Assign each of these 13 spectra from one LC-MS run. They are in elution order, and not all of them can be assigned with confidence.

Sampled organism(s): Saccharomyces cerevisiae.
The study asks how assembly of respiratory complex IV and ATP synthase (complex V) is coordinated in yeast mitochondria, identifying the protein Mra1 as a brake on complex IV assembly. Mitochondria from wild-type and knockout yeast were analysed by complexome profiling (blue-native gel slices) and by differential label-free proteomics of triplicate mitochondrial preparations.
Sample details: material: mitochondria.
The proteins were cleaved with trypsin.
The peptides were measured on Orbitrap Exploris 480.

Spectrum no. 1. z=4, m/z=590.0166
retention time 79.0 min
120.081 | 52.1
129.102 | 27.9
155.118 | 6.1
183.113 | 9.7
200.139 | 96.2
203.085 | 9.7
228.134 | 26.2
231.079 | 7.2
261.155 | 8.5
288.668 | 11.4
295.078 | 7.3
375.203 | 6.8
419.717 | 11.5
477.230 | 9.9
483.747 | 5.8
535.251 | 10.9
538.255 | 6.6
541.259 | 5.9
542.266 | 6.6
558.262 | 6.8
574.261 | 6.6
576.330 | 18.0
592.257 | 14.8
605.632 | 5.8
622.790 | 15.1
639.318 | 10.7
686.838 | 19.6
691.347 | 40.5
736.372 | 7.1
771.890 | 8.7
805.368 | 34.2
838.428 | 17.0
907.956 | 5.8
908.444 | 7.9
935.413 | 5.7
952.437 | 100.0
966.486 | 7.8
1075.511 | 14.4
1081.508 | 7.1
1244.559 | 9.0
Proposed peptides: {"MM(diox)M(ox)TSGQAVKYDGAFDC(cam)LRK": "possible, 40%", "M(diox)MM(ox)TSGQAVKYDGAFDC(cam)LRK": "possible, 40%", "M(diox)M(ox)MTSGQAVKYDGAFDC(cam)LRK": "unlikely, 5%"}
Positional isomers that this scan does not fully resolve.
Peak assignments (top candidate): 120.081 = F immonium, 129.102 = y1-H2O, 200.139 = y3-NH3++, 288.668 = y4++, 295.078 = b2, 419.717 = y6++, 483.747 = y8++, 541.259 = y9++, 576.330 = y4, 605.632 = y16+++, 622.790 = y10++, 639.318 = y17+++, 686.838 = y11++, 691.347 = y5, 736.372 = y12++, 771.890 = y13++, 838.428 = y6, 907.956 = y16++, 966.486 = y8, 1081.508 = y9, 1244.559 = y10

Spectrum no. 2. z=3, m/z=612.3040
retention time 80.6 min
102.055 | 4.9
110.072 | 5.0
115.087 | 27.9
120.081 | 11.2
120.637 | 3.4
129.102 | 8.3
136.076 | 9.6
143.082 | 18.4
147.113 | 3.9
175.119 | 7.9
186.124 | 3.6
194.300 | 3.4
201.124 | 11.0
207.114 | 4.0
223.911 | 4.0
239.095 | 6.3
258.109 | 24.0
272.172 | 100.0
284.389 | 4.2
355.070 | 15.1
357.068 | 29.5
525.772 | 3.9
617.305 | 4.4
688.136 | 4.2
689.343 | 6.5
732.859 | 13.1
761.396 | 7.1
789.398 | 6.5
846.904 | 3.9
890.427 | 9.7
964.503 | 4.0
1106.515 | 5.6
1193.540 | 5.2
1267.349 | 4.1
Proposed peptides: {"AADLSSNTK(cam)EFINDPR": "likely, 70%"}
Peak assignments: 102.055 = E immonium, 115.087 = a2, 120.081 = F immonium, 143.082 = b2, 175.119 = y1, 201.124 = internal LS, 258.109 = b3, 272.172 = y2, 689.343 = y11++, 732.859 = y12++, 761.396 = y6, 789.398 = y13++

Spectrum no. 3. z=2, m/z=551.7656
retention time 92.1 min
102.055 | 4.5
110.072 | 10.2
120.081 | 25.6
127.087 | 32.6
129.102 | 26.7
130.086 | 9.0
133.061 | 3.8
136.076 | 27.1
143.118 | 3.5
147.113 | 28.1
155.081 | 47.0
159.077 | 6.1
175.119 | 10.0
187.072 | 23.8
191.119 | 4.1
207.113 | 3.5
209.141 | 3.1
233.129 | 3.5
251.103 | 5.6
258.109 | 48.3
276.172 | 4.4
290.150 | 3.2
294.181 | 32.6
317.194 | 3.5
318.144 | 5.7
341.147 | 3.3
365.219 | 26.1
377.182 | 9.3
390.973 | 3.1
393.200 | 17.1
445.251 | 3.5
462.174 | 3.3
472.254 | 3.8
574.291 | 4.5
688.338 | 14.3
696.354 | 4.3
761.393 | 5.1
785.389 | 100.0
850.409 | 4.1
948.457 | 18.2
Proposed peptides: {"GPYPNEQAAR": "confident, 99%"}
Explained intensity: 58%; Residues the ladder does not order: G1-P2
Peak assignments: 102.055 = E immonium, 127.087 = a2, 136.076 = Y immonium, 155.081 = b2, 175.119 = y1, 258.109 = internal EQ, 290.150 = a3, 317.194 = y3, 318.144 = b3, 341.147 = internal PNE, 393.200 = y7++, 445.251 = y4, 574.291 = y5, 688.338 = y6, 785.389 = y7, 948.457 = y8

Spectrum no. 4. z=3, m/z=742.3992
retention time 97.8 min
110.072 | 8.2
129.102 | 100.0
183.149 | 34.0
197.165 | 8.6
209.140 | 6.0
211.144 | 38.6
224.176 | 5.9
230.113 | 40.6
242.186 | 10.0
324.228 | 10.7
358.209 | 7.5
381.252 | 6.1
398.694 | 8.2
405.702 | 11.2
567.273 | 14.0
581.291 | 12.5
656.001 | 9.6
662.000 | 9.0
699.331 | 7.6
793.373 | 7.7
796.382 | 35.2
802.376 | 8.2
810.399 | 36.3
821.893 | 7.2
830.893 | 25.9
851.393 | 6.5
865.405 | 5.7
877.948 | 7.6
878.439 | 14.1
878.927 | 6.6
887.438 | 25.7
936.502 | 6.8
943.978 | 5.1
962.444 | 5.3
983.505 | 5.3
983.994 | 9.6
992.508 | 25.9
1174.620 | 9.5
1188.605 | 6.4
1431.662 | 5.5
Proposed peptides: none found

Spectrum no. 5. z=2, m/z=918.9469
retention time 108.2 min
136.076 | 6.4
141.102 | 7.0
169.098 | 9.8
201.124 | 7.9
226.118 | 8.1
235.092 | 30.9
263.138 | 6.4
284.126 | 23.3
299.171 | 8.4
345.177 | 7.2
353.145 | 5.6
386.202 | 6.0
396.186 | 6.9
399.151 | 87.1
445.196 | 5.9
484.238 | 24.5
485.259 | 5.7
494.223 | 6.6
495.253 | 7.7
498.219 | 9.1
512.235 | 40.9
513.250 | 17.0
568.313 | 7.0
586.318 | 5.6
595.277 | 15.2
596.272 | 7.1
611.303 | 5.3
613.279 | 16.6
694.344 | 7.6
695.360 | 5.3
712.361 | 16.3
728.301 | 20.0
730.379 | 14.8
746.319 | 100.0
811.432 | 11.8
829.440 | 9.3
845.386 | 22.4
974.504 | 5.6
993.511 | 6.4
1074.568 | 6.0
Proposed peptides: {"GSVTSVQAVYVPADDLTD": "probable, 90%"}
Explained intensity: 76%; Residues the ladder does not order: G1-T4, S5-A8, P12-L16, T17-D18
Peak assignments: 136.076 = Y immonium, 141.102 = internal PA-CO, 169.098 = internal PA, 201.124 = internal VT, 226.118 = b3-H2O, 235.092 = y2, 263.138 = internal VY, 284.126 = internal PAD, 299.171 = internal VQA, 345.177 = b4, 386.202 = internal SVQA, 399.151 = internal PADD, 445.196 = y4-H2O, 512.235 = internal PADDL, 613.279 = internal PADDLT, 712.361 = b8-H2O, 728.301 = y7-H2O, 730.379 = b8, 746.319 = y7, 811.432 = b9-H2O, 829.440 = b9, 845.386 = y8, 974.504 = b10-H2O

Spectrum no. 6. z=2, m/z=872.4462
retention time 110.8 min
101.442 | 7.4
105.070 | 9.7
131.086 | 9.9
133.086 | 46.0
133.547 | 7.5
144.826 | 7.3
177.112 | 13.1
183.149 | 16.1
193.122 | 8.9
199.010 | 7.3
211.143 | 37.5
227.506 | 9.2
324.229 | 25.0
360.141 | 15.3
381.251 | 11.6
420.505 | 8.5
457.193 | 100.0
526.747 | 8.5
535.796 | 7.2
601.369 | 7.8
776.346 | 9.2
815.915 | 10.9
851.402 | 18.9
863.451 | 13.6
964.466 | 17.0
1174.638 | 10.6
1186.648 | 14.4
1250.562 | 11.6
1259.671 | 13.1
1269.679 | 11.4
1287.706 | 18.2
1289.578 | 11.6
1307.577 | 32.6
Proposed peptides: {"IPLLGPTLEDHTPPED": "confident, 99%"}
Explained intensity: 55%; Residues the ladder does not order: I1-P2, P6-H11, P14-D16
Peak assignments: 183.149 = a2, 211.143 = b2, 324.229 = b3, 360.141 = y3, 381.251 = internal PLLG, 457.193 = y4, 1186.648 = b11, 1250.562 = y11, 1269.679 = b12-H2O, 1287.706 = b12, 1289.578 = y12-H2O, 1307.577 = y12

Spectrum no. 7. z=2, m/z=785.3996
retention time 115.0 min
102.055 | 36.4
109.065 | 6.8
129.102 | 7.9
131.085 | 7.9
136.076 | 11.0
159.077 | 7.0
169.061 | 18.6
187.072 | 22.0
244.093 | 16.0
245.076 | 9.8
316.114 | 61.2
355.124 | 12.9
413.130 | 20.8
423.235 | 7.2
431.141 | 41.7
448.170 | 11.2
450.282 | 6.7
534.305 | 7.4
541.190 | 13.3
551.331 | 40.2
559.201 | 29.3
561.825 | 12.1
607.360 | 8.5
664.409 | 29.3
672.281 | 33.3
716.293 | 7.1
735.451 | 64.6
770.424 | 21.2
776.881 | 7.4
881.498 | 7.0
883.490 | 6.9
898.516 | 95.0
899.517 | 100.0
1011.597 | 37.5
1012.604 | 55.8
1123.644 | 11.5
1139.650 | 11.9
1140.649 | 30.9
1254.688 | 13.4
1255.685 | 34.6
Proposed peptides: {"(fo)-SAEDQLYAITFRK": "probable, 85%"}
Explained intensity: 77%; Residues the ladder does not order: S1-A2, F11-K13
Peak assignments: 102.055 = E immonium, 129.102 = y1-H2O, 136.076 = Y immonium, 159.077 = a2, 169.061 = b2-H2O, 187.072 = b2, 244.093 = internal DQ, 245.076 = internal ED, 316.114 = b3, 413.130 = b4-H2O, 431.141 = b4, 450.282 = y3, 534.305 = y4-NH3, 541.190 = b5-H2O, 551.331 = y4, 559.201 = b5, 561.825 = y9-NH3++, 664.409 = y5, 672.281 = b6, 735.451 = y6, 776.881 = prec-NH3++, 881.498 = y7-NH3, 898.516 = y7, 899.517 = y7 isotope, 1011.597 = y8, 1139.650 = y9, 1254.688 = y10

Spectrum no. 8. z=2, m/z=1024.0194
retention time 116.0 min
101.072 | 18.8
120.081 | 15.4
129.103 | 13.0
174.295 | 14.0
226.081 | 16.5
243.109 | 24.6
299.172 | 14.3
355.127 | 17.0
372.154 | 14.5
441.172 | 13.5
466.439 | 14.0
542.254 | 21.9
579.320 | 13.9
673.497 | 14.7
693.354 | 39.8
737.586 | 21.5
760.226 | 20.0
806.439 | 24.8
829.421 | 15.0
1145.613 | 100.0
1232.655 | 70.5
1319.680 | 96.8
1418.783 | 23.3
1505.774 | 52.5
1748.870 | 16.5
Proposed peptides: {"AVQNESVSSPIELNFDAVK": "probable, 90%"}
Explained intensity: 74%; Residues the ladder does not order: A1-Q3, N4-E5, S6-V7, P10-E12, F15-K19
Peak assignments: 101.072 = Q immonium, 120.081 = F immonium, 129.103 = y1-H2O, 243.109 = internal QN, 299.172 = b3, 542.254 = b5, 579.320 = y5, 693.354 = y6, 806.439 = y7, 1145.613 = y10, 1232.655 = y11, 1319.680 = y12, 1505.774 = y14, 1748.870 = y16

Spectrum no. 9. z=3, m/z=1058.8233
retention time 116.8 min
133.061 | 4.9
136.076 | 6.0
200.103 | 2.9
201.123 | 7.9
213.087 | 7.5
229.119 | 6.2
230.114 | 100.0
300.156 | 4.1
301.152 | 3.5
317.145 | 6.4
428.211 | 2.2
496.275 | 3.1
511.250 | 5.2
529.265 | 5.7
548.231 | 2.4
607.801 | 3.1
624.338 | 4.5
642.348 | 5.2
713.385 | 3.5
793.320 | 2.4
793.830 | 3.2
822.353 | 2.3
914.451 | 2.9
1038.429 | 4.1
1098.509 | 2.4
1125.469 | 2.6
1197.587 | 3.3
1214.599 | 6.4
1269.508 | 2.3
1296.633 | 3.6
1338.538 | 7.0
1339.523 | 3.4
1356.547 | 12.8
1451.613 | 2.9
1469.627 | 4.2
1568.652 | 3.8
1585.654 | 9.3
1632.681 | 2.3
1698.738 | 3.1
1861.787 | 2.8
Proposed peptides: {"DIAQTLANSSNVVYLPSQHSGGGNSESSGSPN": "probable, 90%"}
Explained intensity: 79%; Residues the ladder does not order: D1-I2, N8-S9, S10-V12, P16-E26, S27-G29
Peak assignments: 133.061 = y1, 136.076 = Y immonium, 200.103 = internal AQ, 201.123 = a2, 213.087 = y2-NH3, 229.119 = b2, 230.114 = y2, 300.156 = b3, 301.152 = internal AQT, 317.145 = y3, 428.211 = b4, 511.250 = b5-H2O, 529.265 = b5, 548.231 = y6, 624.338 = b6-H2O, 642.348 = b6, 713.385 = b7, 793.320 = y17++, 914.451 = b9, 1098.509 = b11-NH3, 1197.587 = b12-NH3, 1214.599 = b12, 1296.633 = b13-NH3, 1585.654 = y17, 1698.738 = y18, 1861.787 = y19

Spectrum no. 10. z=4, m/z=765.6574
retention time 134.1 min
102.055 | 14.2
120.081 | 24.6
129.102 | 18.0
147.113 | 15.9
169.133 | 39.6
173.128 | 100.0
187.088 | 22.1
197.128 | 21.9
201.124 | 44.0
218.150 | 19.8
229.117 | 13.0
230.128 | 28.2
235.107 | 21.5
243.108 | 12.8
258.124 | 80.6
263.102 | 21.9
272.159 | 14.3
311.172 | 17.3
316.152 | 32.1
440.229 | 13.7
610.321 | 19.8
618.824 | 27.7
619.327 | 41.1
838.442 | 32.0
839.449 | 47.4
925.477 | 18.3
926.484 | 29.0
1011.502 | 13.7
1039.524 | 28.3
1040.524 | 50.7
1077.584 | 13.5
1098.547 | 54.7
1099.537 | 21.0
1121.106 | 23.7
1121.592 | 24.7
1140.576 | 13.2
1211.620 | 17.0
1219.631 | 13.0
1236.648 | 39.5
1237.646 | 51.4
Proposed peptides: {"SLDFLNQSFIQQKANLLSSSNFEATKK picked at isotope +1": "probable, 85%"}
Explained intensity: 32%; Residues the ladder does not order: S1-L2, F4-Q7, F9-L16, S19-K26
Peak assignments: 102.055 = E immonium, 120.081 = F immonium, 129.102 = y1-H2O, 147.113 = y1, 173.128 = a2, 201.124 = b2, 316.152 = b3, 1011.502 = y9, 1077.584 = y19++, 1098.547 = y10, 1121.106 = y20++, 1211.620 = y11

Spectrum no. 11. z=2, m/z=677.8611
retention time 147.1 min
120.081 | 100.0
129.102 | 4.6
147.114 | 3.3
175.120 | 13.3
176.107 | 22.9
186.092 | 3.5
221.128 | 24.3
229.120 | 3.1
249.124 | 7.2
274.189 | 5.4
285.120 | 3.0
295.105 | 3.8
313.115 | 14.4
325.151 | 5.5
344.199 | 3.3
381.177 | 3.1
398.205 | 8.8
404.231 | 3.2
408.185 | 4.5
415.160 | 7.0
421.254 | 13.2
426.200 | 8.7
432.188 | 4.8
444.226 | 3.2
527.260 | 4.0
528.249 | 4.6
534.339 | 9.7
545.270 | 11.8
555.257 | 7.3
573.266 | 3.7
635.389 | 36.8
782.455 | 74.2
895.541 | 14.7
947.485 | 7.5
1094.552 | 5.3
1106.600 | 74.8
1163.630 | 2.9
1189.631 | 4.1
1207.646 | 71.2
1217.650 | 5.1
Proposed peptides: {"FTD(-h2o)GGLFTLFVR": "probable, 85%"}
Explained intensity: 81%; Residues the ladder does not order: D3-G5
Peak assignments: 120.081 = F immonium, 175.120 = y1, 221.128 = a2, 249.124 = b2, 274.189 = y2, 313.115 = internal TD(-h2o)GG, 325.151 = internal D(-h2o)GGL, 404.231 = y3-NH3, 421.254 = y3, 534.339 = y4, 545.270 = a6, 555.257 = b6-H2O, 573.266 = b6, 635.389 = y5, 782.455 = y6, 895.541 = y7, 1106.600 = y10, 1189.631 = y11-H2O, 1207.646 = y11

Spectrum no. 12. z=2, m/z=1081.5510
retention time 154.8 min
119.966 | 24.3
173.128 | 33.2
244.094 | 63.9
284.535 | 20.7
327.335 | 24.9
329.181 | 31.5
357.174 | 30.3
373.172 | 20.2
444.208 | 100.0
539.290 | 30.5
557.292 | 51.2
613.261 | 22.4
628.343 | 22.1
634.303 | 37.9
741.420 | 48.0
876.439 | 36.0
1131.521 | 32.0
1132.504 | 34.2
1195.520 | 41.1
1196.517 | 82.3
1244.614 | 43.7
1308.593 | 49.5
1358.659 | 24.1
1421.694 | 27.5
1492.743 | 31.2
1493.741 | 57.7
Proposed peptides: no confident match

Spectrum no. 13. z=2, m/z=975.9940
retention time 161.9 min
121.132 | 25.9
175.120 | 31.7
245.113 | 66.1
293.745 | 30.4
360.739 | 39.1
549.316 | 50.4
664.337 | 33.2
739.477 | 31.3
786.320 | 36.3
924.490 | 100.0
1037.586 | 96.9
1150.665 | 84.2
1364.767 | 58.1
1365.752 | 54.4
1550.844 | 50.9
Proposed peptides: unidentified